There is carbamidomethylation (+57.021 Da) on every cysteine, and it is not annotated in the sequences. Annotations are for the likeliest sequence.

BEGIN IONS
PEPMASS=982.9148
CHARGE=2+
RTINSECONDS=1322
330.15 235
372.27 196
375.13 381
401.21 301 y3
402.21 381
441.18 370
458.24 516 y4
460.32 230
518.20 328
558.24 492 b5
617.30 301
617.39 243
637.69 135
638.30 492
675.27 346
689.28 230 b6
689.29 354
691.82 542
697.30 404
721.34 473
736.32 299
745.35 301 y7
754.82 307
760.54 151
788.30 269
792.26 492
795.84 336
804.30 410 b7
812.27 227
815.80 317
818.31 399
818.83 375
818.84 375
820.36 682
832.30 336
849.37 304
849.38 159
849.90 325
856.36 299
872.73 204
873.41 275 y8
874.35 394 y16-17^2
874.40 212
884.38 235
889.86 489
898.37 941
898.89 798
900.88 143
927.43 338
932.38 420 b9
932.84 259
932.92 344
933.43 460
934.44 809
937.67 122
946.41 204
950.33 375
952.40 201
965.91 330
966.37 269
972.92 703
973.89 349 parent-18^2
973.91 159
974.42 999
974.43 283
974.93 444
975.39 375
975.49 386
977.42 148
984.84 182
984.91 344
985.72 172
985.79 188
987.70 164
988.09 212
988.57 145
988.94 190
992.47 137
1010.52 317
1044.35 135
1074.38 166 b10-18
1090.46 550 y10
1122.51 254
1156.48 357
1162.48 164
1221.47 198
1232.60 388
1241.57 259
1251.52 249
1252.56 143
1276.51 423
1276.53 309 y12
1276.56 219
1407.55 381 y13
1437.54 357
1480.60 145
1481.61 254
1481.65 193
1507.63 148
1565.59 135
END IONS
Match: EAEEVMDAGCQESAGPER - fairly confident, 90%
Mass error: +13.4 ppm | Bond coverage: 9 of 17 | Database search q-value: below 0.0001 | Taxon: Homo sapiens | Residues whose order the peaks leave open: E1-V5, E12-A14, P16-R18

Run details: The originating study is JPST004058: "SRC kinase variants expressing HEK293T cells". The sample comes from Homo sapiens. Conditions of this sample: strain: HEK293T; material: cell lysate; extract: TiO2 phosphopeptide enrichment; genotype: GFP only (control). Protease for the digest: trypsin.